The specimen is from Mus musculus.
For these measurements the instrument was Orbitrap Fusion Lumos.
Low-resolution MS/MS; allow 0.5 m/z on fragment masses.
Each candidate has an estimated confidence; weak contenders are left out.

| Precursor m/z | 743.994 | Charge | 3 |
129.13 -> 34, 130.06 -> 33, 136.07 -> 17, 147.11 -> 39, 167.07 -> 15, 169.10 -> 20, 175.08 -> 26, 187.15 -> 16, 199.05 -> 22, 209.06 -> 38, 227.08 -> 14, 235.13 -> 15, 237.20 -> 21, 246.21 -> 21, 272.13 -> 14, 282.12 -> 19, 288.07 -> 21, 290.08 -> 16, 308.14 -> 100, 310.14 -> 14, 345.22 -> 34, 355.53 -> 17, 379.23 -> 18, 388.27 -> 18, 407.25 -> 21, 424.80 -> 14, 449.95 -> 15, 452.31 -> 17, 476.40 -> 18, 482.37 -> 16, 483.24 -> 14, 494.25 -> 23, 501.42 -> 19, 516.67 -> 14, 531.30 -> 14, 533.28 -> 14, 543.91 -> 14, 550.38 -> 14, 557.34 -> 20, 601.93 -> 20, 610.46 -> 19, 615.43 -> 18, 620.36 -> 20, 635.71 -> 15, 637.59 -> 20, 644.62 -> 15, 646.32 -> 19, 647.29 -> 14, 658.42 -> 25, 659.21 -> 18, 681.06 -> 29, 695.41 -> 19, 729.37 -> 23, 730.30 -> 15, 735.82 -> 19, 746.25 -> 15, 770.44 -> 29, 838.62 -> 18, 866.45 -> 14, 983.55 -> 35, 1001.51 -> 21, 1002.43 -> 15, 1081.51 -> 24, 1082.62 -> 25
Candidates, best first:
1. EPTEGEESAGLS[Phospho]PHATPDAVR	strong, 95%
Protein match: Protein inturned (Intu, Q059U7)
Species: Mus musculus
Neutral mass: 2228.960 Da
Residues the ladder does not order: E1-P2, T3-G10, L11-S12, P17-D18, A19-V20
Fragment assignments:
m/z 175.08: y1+
m/z 199.05: a2+
m/z 209.06: b2-H2O+
m/z 227.08: b2+
m/z 310.14: b3-H2O+
m/z 345.22: y3+
m/z 482.37: y9++
m/z 494.25: b10++
m/z 557.34: y5+
m/z 601.93: y12-H3PO4++
m/z 658.42: y6+
m/z 681.06: y14-H3PO4++
m/z 729.37: y7+
m/z 838.62: y17-H3PO4++
m/z 866.45: y8+